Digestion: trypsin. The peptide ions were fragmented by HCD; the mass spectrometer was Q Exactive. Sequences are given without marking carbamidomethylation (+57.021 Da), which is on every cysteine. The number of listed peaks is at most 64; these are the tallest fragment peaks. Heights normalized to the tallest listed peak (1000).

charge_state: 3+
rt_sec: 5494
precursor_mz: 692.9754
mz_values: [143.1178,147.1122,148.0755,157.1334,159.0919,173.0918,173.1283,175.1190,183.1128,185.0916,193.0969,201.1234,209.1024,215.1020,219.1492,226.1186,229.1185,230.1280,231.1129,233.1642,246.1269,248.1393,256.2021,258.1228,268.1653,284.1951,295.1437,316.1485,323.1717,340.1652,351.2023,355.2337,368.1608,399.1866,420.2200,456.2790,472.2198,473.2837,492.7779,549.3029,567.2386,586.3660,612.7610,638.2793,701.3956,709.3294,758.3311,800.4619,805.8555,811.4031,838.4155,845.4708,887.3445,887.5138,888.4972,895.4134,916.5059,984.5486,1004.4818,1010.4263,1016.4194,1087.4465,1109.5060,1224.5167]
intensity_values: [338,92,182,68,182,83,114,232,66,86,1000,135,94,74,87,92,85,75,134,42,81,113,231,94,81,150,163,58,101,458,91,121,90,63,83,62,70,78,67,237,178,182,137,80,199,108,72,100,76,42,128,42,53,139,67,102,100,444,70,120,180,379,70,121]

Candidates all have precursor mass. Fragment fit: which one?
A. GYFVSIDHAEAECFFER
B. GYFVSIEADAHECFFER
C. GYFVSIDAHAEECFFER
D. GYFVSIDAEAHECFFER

C, GYFVSIDAHAEECFFER.

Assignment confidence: 0.99
Annotated peaks: y1 at 175.1190; a2 at 193.0969; y3^2 at 226.1186; internal SID at 316.1485; a3 at 340.1652; b3 at 368.1608; y9^2 at 612.7610; y5 at 758.3311; y13^2 at 805.8555; y7 at 1016.4194; y8 at 1087.4465; y9 at 1224.5167